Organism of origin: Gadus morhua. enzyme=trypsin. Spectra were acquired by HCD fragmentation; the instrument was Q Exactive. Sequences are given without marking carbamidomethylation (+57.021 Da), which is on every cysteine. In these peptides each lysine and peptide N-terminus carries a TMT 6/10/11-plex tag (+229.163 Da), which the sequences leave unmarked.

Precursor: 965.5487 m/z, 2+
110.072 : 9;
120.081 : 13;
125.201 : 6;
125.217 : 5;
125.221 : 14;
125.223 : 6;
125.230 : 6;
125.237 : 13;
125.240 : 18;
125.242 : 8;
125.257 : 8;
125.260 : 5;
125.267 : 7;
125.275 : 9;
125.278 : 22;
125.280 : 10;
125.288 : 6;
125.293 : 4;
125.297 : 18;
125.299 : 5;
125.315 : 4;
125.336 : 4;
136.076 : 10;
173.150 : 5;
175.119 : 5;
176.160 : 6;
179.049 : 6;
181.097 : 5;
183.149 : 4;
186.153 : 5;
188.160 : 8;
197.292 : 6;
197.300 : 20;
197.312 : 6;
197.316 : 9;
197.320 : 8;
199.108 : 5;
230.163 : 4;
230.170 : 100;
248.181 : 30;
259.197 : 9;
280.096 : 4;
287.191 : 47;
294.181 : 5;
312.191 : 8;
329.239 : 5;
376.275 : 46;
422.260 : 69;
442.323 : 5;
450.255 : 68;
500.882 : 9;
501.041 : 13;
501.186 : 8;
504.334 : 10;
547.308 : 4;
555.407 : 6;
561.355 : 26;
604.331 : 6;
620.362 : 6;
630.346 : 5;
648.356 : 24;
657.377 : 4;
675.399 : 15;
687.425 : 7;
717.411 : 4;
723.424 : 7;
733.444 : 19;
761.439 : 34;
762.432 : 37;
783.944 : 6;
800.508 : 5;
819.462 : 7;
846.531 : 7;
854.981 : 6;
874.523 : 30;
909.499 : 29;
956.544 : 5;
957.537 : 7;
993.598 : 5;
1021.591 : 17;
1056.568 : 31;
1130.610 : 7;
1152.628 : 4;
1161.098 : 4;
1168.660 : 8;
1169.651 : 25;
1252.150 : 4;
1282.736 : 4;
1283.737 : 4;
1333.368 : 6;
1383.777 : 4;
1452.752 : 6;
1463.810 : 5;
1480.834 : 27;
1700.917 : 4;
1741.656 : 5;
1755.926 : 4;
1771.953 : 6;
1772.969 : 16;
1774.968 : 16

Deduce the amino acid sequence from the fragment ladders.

The neutral mass calculated from the precursor m/z 965.5487 and charge 2+ is 1929.083 Da.

y series, C-terminal residue first, counted from water plus a proton (19.018):
y1 376.275: +357.257 = K(+229.16)
y2 504.334: +128.059 = Q
y3 561.355: +57.021 = G
y4 675.399: +114.044 = N
y5 762.432: +87.033 = S
y6 909.499: +147.067 = F
y7 1056.568: +147.069 = F
y8 1169.651: +113.083 = L/I
y9 1282.736: +113.085 = L/I
y10 1383.777: +101.041 = T
y11 1480.834: +97.057 = P
Interval from the last y ion to the full peptide (MH+): 449.26 = possibly G + Y, after taking off the terminal +229.16

With a proton (1.007) as the starting point, the b ladder from the N-terminus reads:
b1 287.191: +286.184 = G with the terminal +229.16
b2 450.255: +163.064 = Y
b3 547.308: +97.053 = P
b4 648.356: +101.048 = T
b5 761.439: +113.083 = L/I
b6 874.523: +113.084 = L/I
b7 1021.591: +147.068 = F
b8 1168.660: +147.069 = F

The matching sequence is GYPTLLFFSNGQK, which has a calculated mass of 1929.077 Da. The masses do not tell L from I, so that choice is not read from the ladders.

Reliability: very strong
Assignments: 230.17 [intact tag] | 422.26 [a2] | 450.26 [b2] | 287.19 [b1] | 376.28 [y1] | 762.43 [y5] | 761.44 [b5] | 1056.57 [y7] | 874.52 [b6] | 909.50 [y6] | 1480.83 [y11] | 561.36 [y3] | 1169.65 [y8] | 648.36 [b4] | 733.44 [a5] | 1021.59 [b7] | 675.40 [y4] | 120.08 [imm. F] | 136.08 [imm. Y] | 504.33 [y2] | 259.20 [a1] | 312.19 [int. PTL] | 1168.66 [b8] | 846.53 [a6] | 620.36 [a4] | 993.60 [a7] | 181.10 [int. PT-H2O] | 294.18 [int. PTL-H2O] | 199.11 [int. PT] | 1463.81 [y11-NH3] | 956.54 [parent-H2O 2+] | 630.35 [b4-H2O] | 547.31 [b3] | 1283.74 [y9 13C] | 1282.74 [y9] | 1152.63 [y8-NH3] | 1383.78 [y10]